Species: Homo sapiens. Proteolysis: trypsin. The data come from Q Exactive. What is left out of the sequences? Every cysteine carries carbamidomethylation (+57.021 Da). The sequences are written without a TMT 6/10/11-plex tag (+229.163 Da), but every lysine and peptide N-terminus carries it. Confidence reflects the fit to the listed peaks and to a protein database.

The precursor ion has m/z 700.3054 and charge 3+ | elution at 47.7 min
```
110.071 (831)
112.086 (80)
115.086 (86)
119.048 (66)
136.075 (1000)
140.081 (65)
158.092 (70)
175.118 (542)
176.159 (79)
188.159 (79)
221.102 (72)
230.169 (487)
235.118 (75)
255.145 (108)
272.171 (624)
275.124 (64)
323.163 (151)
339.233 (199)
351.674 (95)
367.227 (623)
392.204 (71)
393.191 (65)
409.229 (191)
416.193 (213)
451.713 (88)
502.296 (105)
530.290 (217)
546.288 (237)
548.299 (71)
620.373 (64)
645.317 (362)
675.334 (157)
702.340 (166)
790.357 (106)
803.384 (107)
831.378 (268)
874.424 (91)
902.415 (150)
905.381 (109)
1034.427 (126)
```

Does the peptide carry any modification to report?
Yes. The peptide carries the following: deamidation on N3.

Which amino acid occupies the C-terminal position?
It is arginine (R).

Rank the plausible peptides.
HYN(deam)GEAYEDDEHHPR, 99%

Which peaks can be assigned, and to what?
  110.071 imm H
  112.086 imm R-NH3
  136.075 imm Y
  158.092 y1-NH3
  175.118 y1
  230.169 tag ion
  235.118 internal-HP
  255.145 y2-NH3
  272.171 y2
  275.124 internal-HH
  323.163 b3(2+)
  339.233 a1
  351.674 b4(2+)
  367.227 b1
  392.204 y3-NH3
  409.229 y3
  416.193 b5(2+)
  451.713 b6(2+)
  502.296 a2
  530.290 b2
  546.288 y4
  645.317 b3
  675.334 y5
  702.340 b4
  790.357 y6
  803.384 a5
  831.378 b5
  874.424 a6
  902.415 b6
  905.381 y7
  1034.427 y8

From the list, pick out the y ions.
y1, y2, y3, y4, y5, y6, y7 and y8.

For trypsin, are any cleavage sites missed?
None were missed.

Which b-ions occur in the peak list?
b1, b2, b3, b4, b5 and b6.